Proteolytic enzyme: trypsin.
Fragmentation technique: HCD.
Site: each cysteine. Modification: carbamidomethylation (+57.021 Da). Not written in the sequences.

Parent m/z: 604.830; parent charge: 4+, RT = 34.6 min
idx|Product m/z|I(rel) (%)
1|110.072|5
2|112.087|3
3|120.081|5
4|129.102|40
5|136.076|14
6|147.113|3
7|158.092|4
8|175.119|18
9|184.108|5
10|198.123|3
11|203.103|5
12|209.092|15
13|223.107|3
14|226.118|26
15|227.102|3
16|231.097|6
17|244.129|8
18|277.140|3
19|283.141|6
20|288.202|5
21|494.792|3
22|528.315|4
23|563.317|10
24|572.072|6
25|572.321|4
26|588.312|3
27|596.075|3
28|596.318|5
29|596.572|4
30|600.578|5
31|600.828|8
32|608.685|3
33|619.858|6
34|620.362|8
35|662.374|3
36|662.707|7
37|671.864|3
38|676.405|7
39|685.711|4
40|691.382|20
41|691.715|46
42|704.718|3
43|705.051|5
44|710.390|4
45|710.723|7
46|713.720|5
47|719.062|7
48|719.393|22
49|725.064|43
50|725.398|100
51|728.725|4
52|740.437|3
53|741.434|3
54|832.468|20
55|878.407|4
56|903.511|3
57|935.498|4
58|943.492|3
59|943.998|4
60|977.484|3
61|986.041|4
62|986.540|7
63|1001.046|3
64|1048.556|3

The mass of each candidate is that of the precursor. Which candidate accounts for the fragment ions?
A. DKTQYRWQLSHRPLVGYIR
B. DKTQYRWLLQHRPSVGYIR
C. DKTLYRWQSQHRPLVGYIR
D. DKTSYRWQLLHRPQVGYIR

Pick D, DKTSYRWQLLHRPQVGYIR.

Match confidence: 98%
Fragment ions:
imm(H): 110.072
imm(R-17): 112.087
imm(Y): 136.076
y1-17: 158.092
y1: 175.119
b2-18: 226.118
b2-17: 227.102
b2: 244.129
y2: 288.202
y8^2+: 494.792
y9^2+: 563.317
precursor-17^4+: 600.578
precursor-17^4+ 13C: 600.828
y10^2+: 619.858
y10^2+ 13C: 620.362
y15^3+: 662.374
y15^3+ 13C: 662.707
y11^2+: 676.405
y16^3+: 691.382
y16^3+ 13C: 691.715
y17^3+: 725.064
y17^3+ 13C: 725.398
y12^2+: 740.437
y7: 832.468